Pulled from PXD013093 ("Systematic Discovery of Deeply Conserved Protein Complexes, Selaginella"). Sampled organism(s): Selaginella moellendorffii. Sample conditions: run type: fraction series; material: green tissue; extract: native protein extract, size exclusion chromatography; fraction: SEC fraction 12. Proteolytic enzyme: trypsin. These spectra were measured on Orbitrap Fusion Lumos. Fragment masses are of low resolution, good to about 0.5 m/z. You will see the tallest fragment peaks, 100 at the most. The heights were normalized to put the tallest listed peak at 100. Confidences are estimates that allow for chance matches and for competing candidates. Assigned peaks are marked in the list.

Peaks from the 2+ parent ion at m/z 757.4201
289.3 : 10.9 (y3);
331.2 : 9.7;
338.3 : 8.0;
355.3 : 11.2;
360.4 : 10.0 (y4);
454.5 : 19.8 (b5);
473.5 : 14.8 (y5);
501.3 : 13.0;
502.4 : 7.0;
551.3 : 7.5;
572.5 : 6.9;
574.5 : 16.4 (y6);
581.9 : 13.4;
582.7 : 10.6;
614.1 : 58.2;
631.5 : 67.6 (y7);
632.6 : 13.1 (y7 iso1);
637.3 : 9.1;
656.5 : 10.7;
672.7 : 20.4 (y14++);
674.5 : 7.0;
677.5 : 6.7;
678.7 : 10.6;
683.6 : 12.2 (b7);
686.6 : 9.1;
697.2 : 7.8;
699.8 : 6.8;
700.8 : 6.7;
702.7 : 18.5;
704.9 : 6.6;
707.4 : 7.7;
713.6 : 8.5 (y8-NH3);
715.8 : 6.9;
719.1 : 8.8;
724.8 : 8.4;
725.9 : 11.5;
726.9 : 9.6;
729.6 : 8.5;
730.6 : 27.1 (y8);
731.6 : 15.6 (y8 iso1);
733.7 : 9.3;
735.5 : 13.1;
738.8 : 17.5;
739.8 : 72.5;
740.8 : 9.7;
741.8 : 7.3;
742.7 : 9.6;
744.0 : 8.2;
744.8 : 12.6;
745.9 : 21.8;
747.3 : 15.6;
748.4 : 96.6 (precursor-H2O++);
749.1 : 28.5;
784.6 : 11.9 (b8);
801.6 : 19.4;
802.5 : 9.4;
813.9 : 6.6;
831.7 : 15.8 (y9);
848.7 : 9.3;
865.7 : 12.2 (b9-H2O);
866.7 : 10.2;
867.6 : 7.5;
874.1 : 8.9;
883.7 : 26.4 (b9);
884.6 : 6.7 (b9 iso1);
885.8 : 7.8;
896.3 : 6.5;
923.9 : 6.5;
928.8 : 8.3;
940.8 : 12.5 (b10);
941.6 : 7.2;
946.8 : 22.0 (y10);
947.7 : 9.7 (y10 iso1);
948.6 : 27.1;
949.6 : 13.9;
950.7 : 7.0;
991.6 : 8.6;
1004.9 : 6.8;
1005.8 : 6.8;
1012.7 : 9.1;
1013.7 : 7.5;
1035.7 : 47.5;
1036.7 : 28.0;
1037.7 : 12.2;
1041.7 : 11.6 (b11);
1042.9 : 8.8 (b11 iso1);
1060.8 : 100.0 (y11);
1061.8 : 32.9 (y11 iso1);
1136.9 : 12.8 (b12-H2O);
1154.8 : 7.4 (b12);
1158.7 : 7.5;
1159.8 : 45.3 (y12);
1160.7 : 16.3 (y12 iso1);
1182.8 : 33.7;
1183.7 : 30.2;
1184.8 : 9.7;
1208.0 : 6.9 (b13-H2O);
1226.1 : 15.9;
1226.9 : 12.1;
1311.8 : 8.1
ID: VAALVNDTVGTLAGGR
Match confidence: 0.99
Other candidates: none in contention
Mods: none
Molecular formula: C64H112N20O22